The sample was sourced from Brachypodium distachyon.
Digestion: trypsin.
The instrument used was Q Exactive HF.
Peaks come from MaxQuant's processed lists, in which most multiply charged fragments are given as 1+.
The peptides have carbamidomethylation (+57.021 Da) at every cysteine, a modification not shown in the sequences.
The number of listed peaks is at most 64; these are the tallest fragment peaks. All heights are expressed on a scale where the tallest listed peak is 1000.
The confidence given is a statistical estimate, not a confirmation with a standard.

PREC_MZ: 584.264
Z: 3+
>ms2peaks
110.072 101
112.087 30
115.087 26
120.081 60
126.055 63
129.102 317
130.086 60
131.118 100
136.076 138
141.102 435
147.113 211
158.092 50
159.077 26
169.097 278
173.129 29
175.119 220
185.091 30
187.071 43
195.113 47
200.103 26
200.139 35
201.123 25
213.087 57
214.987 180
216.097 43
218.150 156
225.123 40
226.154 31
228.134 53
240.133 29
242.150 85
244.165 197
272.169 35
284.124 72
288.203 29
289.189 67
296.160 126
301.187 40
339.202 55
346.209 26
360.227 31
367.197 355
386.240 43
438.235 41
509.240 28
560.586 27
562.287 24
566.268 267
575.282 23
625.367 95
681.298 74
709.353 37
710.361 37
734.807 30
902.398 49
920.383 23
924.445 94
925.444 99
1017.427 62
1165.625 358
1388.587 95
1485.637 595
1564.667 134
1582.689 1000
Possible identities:
1) APPPSYGREDDGGYGGR [90%]
Modifications: none
Molecular formula: C74H107N23O27
Monoisotopic mass: 1749.7707 Da
Matched intensity: 47%
Backbone bonds with an ion: 7 of 16
Species: Brachypodium distachyon
Residues the ladder does not order: S5-D10, G12-G16
Ions assigned: {"imm. R-NH3": 112.087, "imm. Y": 136.076, "a2": 141.102, "y1-NH3": 158.092, "b2": 169.097, "y1": 175.119, "PS internal": 185.091, "PP internal": 195.113, "y16³⁺": 560.586, "y6": 566.268, "y7": 681.298, "y14-NH3²⁺": 734.807, "y13": 1388.587, "y14": 1485.637, "y15-H2O": 1564.667, "y15": 1582.689}